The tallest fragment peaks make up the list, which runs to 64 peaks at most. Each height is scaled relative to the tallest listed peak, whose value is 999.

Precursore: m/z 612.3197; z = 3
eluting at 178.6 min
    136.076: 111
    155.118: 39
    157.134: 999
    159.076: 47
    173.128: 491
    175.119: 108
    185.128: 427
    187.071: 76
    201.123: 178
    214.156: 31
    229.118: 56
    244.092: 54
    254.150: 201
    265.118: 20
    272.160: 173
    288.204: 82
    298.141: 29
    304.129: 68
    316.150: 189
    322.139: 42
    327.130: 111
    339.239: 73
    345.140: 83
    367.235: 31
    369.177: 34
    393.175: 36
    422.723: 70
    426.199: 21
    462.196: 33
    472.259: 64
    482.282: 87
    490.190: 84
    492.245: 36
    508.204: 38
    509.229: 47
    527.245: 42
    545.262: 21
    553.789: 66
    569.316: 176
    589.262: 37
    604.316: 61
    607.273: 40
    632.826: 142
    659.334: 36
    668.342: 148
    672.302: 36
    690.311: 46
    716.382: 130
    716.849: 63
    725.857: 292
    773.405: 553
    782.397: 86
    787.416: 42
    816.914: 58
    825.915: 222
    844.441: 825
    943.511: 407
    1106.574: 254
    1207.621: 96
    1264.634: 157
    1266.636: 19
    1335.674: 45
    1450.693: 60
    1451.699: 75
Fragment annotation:
* 136.076 = Y immonium
* 157.134 = a2
* 159.076 = int(GT)
* 173.128 = int(LS-28)
* 175.119 = y1
* 185.128 = b2
* 187.071 = int(DA)
* 201.123 = int(LS)
* 229.118 = int(ID)
* 244.092 = int(DAG)
* 254.150 = b3-18
* 265.118 = int(TY)
* 272.160 = b3
* 288.204 = y2
* 298.141 = int(SID-18)
* 304.129 = int(GTY-18)
* 316.150 = int(SID)
* 322.139 = int(GTY)
* 345.140 = int(DAGT)
* 367.235 = b4-18
* 393.175 = int(AGTY)
* 422.723 = y7^2
* 472.259 = y8^2
* 482.282 = y3
* 553.789 = y9^2
* 569.316 = y4
* 604.316 = y10^2
* 632.826 = y11^2
* 659.334 = y12-18^2
* 668.342 = y12^2
* 716.382 = y5
* 716.849 = y13-18^2
* 725.857 = y13^2
* 773.405 = y6
* 782.397 = y14^2
* 816.914 = y15-18^2
* 825.915 = y15^2
* 844.441 = y7
* 943.511 = y8
* 1106.574 = y9
* 1207.621 = y10
* 1264.634 = y11
* 1266.636 = b13
* 1335.674 = y12
* 1450.693 = y13
* 1451.699 = y13+i
Proposed peptide: ALSIDAGTYVAGFSH[Carbamidomethyl]LR
Chance of being right: 0.90
Formula: C82H127N23O25; Intensity explained: 90%; Bonds covered: 15 of 16; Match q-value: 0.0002; Neutral mass: 1833.937 Da

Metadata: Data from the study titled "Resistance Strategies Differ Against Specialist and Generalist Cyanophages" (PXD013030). Sample conditions: organism: Synechococcus; treatment: cyanophage infection. The proteins had been digested by trypsin. Instrument: Q Exactive, HCD.